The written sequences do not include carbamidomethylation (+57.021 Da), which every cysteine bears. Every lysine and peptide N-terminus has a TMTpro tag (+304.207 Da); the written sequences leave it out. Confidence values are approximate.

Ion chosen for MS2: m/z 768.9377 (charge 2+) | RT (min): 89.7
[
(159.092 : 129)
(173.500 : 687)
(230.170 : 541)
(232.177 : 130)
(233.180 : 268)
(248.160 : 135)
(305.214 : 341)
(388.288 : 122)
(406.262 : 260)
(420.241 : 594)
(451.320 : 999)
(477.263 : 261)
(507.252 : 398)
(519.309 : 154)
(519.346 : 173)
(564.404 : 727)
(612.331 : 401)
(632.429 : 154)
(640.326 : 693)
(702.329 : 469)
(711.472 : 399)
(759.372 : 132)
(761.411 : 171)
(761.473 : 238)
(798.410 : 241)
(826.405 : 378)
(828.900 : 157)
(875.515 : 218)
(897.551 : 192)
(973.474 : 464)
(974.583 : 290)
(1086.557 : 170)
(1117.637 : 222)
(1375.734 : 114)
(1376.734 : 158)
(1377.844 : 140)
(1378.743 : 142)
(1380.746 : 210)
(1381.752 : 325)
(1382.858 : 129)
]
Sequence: DGYWFLK (confident)
Backbone bonds with an ion: 6 of 6
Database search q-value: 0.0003
Protein match: Disks large-associated protein 4 (Dlgap4, P97839)
Observed mass: 1535.861 Da
Order not fixed by the main ion series: none
Fragment matches:
[
(159.092 : 129) [imm(W)]
(173.500 : 687) [unassigned]
(230.170 : 541) [unassigned]
(232.177 : 130) [unassigned]
(233.180 : 268) [unassigned]
(248.160 : 135) [unassigned]
(305.214 : 341) [cleaved tag]
(388.288 : 122) [unassigned]
(406.262 : 260) [unassigned]
(420.241 : 594) [b1]
(451.320 : 999) [y1]
(477.263 : 261) [b2]
(507.252 : 398) [unassigned]
(519.309 : 154) [unassigned]
(519.346 : 173) [unassigned]
(564.404 : 727) [y2]
(612.331 : 401) [a3]
(632.429 : 154) [unassigned]
(640.326 : 693) [b3]
(702.329 : 469) [unassigned]
(711.472 : 399) [y3]
(759.372 : 132) [unassigned]
(761.411 : 171) [unassigned]
(761.473 : 238) [unassigned]
(798.410 : 241) [a4]
(826.405 : 378) [b4]
(828.900 : 157) [unassigned]
(875.515 : 218) [unassigned]
(897.551 : 192) [y4]
(973.474 : 464) [b5]
(974.583 : 290) [unassigned]
(1086.557 : 170) [b6]
(1117.637 : 222) [y6]
(1375.734 : 114) [unassigned]
(1376.734 : 158) [unassigned]
(1377.844 : 140) [unassigned]
(1378.743 : 142) [unassigned]
(1380.746 : 210) [unassigned]
(1381.752 : 325) [unassigned]
(1382.858 : 129) [unassigned]
]

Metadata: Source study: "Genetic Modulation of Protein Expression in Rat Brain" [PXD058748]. Sample from Rattus norvegicus. The sample: material: whole brain. Peptides were generated by digestion with trypsin. Mass spectrometer: Orbitrap Fusion. Fragmentation method: HCD.